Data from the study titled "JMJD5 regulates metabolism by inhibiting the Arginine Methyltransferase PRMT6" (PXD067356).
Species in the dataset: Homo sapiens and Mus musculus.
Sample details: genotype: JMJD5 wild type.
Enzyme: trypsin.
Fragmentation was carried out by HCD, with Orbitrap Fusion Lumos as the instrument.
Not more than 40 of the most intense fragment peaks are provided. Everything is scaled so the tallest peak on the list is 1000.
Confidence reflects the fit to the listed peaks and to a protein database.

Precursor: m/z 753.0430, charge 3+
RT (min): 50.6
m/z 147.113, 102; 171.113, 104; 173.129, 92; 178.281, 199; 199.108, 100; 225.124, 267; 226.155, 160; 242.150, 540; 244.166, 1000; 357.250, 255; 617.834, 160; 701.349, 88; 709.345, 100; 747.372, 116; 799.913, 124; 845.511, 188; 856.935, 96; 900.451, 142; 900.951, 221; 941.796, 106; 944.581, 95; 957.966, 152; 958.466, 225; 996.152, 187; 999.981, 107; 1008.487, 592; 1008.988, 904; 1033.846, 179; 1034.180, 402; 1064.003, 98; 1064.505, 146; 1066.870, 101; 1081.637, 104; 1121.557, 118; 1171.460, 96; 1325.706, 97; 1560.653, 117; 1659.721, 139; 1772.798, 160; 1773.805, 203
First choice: LQTDSNSWDEHVFELVLPK
Match confidence: 99%
Alternatives: nothing close
Formula: C102H153N25O33; Calculated mass: 2256.1063 Da; Precursor mass error: +0.4 ppm; Cleavages seen: 12 of 18; Precursor neutral mass: 2256.107 Da; Residues the ladder does not order: L1-Q2, S7-W8, D9-E10, F13-V16
Fragment assignments: 147.113: y1 | 225.124: b2-NH3 | 226.155: y2-H2O | 242.150: b2 | 244.166: y2 | 357.250: y3 | 747.372: parent-NH3+++ | 799.913: y13++ | 845.511: y7 | 856.935: y14++ | 900.451: y15++ | 900.951: y15++ isotope | 944.581: y8 | 957.966: y16++ | 958.466: y16++ isotope | 999.981: y17-NH3++ | 1008.487: y17++ | 1008.988: y17++ isotope | 1064.003: y18-NH3++ | 1064.505: y18-NH3++ isotope | 1081.637: y9 | 1325.706: y11